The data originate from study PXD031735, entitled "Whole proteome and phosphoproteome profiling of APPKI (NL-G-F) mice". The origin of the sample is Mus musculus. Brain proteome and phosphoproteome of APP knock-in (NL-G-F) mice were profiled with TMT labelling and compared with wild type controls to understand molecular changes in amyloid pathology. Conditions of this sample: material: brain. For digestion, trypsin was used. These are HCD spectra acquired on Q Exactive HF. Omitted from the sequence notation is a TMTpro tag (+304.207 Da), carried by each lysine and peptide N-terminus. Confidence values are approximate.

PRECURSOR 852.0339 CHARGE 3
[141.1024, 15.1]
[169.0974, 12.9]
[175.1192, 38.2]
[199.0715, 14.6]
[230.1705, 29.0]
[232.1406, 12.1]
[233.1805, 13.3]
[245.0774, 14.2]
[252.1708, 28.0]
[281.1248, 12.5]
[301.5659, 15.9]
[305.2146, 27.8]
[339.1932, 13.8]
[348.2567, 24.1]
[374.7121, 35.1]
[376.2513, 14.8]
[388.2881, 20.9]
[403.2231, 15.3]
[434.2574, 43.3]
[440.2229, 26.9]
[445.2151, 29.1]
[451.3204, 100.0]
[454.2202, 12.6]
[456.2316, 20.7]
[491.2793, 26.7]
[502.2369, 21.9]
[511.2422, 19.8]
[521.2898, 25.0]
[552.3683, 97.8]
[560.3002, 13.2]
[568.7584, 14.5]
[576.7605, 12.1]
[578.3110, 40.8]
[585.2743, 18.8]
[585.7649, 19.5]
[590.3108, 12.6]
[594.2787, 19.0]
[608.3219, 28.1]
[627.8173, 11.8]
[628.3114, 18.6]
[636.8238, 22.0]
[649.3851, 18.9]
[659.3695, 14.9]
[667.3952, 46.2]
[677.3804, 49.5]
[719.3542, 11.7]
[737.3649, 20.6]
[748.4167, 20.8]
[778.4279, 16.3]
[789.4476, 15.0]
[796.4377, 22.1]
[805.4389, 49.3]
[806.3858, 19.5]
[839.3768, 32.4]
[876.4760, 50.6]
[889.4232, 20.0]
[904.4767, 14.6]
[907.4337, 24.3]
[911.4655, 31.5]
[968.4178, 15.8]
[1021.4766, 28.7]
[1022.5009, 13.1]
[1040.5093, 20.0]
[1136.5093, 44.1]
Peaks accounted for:
- 451.3204: y1+
- 552.3683: y2+
- 667.3952: y3+
- 796.4377: y4+
- 911.4655: y5+
- 456.2316: y5++
- 1040.5093: y6+
- 434.2574: b1+
- 521.2898: b2+
- 608.3219: b3+
- 737.3649: b4+
- 649.3851: y3-H2O+
- 778.4279: y4-H2O+
- 1022.5009: y6-H2O+
- 968.4178: y14-H3PO4++
- 590.3108: b3-H2O+
- 719.3542: b4-H2O+
- 806.3858: b5-H3PO4+
- 907.4337: b6-H3PO4+
- 1021.4766: b7-H3PO4+
- 305.2146: intact tag
Putative IDs:
- ESSES[+79.9663]TNTT[+79.9663]IEDEDTK, toss-up, 40%
- ESSES[+79.9663]TNT[+79.9663]TIEDEDTK, long shot, 30%
- ESSEST[+79.9663]NTT[+79.9663]IEDEDTK, long shot, 10%
- ESSEST[+79.9663]NT[+79.9663]TIEDEDTK, long shot, 5%
Measured neutral mass: 2553.080 Da